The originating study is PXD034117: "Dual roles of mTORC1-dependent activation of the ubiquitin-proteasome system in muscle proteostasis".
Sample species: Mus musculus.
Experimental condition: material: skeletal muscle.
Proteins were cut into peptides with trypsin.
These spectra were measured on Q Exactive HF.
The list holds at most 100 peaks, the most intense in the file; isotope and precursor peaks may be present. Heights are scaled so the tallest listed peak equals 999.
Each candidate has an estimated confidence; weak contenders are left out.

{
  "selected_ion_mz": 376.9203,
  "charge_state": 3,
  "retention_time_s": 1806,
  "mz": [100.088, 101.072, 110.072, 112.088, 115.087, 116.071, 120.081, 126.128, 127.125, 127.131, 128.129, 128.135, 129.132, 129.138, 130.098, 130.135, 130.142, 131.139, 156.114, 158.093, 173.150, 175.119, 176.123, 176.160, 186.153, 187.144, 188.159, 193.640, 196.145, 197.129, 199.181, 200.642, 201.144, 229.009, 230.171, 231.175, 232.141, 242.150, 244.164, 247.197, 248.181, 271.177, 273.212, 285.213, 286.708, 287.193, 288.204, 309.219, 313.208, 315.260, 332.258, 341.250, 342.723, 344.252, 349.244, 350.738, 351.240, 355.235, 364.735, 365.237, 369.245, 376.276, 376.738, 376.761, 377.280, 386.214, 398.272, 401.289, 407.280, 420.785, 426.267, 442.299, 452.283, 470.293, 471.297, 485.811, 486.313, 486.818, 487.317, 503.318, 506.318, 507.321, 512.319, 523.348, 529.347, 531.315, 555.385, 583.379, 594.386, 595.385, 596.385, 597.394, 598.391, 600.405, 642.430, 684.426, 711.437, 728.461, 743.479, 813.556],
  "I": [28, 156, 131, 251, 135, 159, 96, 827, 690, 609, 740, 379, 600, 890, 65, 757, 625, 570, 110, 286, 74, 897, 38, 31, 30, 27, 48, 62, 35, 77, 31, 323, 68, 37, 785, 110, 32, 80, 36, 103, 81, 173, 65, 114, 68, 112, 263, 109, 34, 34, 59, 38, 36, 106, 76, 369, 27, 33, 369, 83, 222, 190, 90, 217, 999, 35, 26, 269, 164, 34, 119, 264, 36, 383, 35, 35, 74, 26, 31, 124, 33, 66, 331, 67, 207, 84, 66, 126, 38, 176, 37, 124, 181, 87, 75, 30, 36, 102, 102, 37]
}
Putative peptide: [TMT6plex]-RTLQILR - very strong
Mods: a TMT 6/10/11-plex tag on the N-terminus | Molecular formula: C47[13C]4H94N15[15N]O12 | Bond coverage: 6 of 6 | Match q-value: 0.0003 | Residues the ladder does not order: none
Marked peaks: 101.072 immonium Q, 112.088 immonium R-NH3, 126.128 reporter, 127.125 reporter, 127.131 reporter, 128.129 reporter, 128.135 reporter, 129.132 reporter, 129.138 reporter, 130.135 reporter, 130.142 reporter, 131.139 reporter, 158.093 y1-NH3, 175.119 y1, 176.123 y1 isotope, 193.640 b1²⁺, 230.171 intact tag, 231.175 intact tag isotope, 244.164 b2²⁺, 271.177 y2-NH3, 288.204 y2, 313.208 y5-NH3²⁺, 355.235 int. LQI, 364.735 b4²⁺, 365.237 b4²⁺ isotope, 401.289 y3, 470.293 b2-NH3, 471.297 b2-NH3 isotope, 512.319 y4-NH3, 529.347 y4, 583.379 b3-NH3, 600.405 b3, 642.430 y5, 711.437 b4-NH3, 728.461 b4, 743.479 y6